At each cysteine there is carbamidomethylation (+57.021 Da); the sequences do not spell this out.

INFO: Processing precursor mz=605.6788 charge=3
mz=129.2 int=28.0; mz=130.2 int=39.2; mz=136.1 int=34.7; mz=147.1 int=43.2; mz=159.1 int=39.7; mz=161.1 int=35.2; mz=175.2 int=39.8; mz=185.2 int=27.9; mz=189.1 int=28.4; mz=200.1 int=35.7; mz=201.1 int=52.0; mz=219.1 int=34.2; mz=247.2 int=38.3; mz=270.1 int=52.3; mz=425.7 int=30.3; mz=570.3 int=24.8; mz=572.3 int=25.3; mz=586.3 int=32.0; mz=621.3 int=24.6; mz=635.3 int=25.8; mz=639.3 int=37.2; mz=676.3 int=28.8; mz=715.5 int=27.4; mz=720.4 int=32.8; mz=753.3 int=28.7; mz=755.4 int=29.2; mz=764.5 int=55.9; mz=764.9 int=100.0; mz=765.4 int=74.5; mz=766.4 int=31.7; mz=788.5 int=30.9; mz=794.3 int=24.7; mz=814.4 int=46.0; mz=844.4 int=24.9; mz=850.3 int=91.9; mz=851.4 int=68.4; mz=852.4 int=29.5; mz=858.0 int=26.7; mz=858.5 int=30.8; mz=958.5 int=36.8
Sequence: TSVAQLEKDKIDNLLK [0.90]
Molecular formula: C79H139N21O27 | Cleavages seen: 5 of 15 | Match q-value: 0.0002 | Protein match: L-dopachrome isomerase (Tery_1915, Q114A4) | Neutral mass: 1814.015 Da
Peak annotations:
| m/z | ion |
|---|---|
| 129.2 | y1-H2O |
| 147.1 | y1 |
| 161.1 | a2 |
| 189.1 | b2 |
| 270.1 | b3-H2O |
| 572.3 | y15³⁺ or a6 |
| 715.5 | y6 |
| 755.4 | y13-H2O²⁺ |
| 764.5 | y13²⁺ |
| 814.4 | y14²⁺ |
| 958.5 | y8 |

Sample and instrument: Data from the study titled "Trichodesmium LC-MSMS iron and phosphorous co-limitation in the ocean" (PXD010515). Source organism: Trichodesmium erythraeum IMS101. Protein cleavage by trypsin. Acquired on Orbitrap Fusion. Fragment tolerance: 0.5 m/z.